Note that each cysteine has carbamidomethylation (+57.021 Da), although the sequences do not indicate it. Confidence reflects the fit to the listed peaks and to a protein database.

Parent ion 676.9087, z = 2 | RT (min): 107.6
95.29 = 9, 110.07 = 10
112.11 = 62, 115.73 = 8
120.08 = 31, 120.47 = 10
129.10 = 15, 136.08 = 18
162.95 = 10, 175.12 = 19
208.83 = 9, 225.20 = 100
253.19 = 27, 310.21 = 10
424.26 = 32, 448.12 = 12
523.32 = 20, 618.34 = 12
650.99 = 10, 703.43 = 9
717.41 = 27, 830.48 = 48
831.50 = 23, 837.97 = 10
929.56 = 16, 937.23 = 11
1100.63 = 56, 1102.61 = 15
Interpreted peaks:
mz,ion
112.11,a1
175.12,y1
225.20,a2
253.19,b2
310.21,b3
424.26,b4
523.32,b5
618.34,y5
717.41,y6
830.48,y7
929.56,y8
1100.63,y10
Peptide call: [Delta:H(2)C(2)]-LLGNVLVCVLAR
Certainty: 85%
PTMs: an acetaldehyde adduct on the N-terminus
Precursor error: +1.4 ppm
Intensity explained: 67%
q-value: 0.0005
Measured neutral mass: 1351.803 Da
Order not shown by the fragments: L1-L2, C8-A11

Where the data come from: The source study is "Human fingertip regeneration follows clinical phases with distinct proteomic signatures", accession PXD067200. The material is from Homo sapiens. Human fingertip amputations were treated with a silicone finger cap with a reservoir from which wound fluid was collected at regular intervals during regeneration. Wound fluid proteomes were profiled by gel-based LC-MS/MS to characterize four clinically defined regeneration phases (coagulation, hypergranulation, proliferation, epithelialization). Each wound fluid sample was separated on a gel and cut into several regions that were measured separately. Experimental condition: material: wound fluid; clinical group: fingertip amputation wound; treatment: silicone finger cap. Protease used: trypsin. Mass spectrometer: Q Exactive HF.